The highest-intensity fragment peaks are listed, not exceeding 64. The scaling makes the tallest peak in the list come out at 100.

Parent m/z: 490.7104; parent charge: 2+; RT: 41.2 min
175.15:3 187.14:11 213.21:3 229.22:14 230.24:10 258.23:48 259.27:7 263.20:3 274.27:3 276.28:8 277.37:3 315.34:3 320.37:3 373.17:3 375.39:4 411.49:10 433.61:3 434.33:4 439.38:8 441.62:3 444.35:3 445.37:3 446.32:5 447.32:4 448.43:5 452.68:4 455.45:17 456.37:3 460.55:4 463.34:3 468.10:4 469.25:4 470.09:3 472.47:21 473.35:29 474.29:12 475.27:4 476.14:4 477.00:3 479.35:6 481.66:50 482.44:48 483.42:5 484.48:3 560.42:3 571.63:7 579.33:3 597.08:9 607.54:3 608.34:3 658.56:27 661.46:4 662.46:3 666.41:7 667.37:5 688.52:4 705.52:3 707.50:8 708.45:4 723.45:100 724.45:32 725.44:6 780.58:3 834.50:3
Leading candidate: AWGSE(+14.02)C(+57.02)EK (70%) or AWGSEC(+57.02)E(+14.02)K (15%)
Precursor neutral mass: 979.406 Da
Annotation under the best match:
y6 723.45
prec-H2O++ 481.66
b2 258.23
y6 isotope 724.45
y7++ 455.45
y2 276.28
y5 666.41
y4 579.33
b7 834.50
b3 315.34

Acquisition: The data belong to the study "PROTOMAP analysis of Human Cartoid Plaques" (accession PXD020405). Organism(s): Homo sapiens. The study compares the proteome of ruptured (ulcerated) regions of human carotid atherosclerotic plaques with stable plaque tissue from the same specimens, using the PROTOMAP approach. Experimental condition: material: carotid atherosclerotic plaque tissue; clinical group: carotid atherosclerosis; method: SDS-PAGE in-gel tryptic digest, label-free LC-MS/MS; fraction: gel band 2. Protease for the digest: trypsin. The method of fragmentation was CID. Fragment tolerance: 0.5 m/z.